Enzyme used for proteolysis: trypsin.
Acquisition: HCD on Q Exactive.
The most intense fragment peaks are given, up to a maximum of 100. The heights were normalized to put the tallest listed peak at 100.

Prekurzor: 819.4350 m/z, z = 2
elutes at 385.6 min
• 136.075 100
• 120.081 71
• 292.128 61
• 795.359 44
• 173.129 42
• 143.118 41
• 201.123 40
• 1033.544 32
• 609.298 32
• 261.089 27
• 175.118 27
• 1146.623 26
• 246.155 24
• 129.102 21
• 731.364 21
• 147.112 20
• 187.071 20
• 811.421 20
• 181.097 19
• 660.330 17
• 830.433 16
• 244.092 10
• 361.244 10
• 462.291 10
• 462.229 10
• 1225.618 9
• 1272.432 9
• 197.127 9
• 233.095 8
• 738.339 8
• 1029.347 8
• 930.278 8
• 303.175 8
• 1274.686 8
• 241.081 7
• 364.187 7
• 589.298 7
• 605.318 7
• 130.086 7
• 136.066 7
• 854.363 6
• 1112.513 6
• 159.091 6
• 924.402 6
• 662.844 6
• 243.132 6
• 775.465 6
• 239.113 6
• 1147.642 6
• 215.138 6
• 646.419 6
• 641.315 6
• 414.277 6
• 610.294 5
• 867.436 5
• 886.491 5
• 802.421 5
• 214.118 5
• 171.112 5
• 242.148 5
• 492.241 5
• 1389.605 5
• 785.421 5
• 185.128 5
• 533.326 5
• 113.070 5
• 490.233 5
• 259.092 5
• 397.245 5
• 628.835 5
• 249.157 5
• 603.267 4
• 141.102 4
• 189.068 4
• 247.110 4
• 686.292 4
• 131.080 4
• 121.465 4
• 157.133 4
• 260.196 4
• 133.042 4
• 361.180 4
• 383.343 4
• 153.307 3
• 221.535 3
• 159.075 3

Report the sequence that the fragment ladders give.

Neutral precursor mass: 1636.855 Da, from m/z 819.4350 at charge 2+.

y-ion ladder, read starting at the C-terminus, from H2O plus a proton (19.018):
y1 147.112: +128.094 = K
y2 260.196: +113.084 = L/I
y3 361.244: +101.048 = T
y4 462.291: +101.047 = T
y5 533.326: +71.035 = A
y6 646.419: +113.093 = L/I
y7 775.465: +129.046 = E
y9 1033.544: +258.079 = perhaps E + E
y10 1146.623: +113.079 = L/I
y11 1274.686: +128.063 = Q
Step from the last y ion to MH+: 363.18 = a stretch of undetermined residues

b-ion series, N-terminus onward, starting at 1.007 (a proton):
b2 201.123: +200.116 = a gap that could be L/I + S, or T + V
b3 364.187: +163.064 = Y
b4 492.241: +128.054 = Q
b5 605.318: +113.077 = L/I

Partial sequence: [gap 200.116]YQL[gap 258.079]ELATTLK. I and L are not distinguished.

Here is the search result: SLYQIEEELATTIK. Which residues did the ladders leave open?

SL weighs 200.116, for the gap of 200.116.
EE weighs 258.085, for the gap of 258.079.
Peptide mass: 1636.856 Da (calculated).

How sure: secure, 99%
Peak identities: y1-H2O 129.102, y1-NH3 130.086, imm Y 136.075, y1 147.112, a2 173.129, b2 201.123, y2 260.196, y3 361.244, b3 364.187, y4 462.291, b4 492.241, y5 533.326, b5 605.318, y11-H2O(2+) 628.835, y6 646.419, y7 775.465, y8-H2O 886.491, y9 1033.544, y10 1146.623, y11 1274.686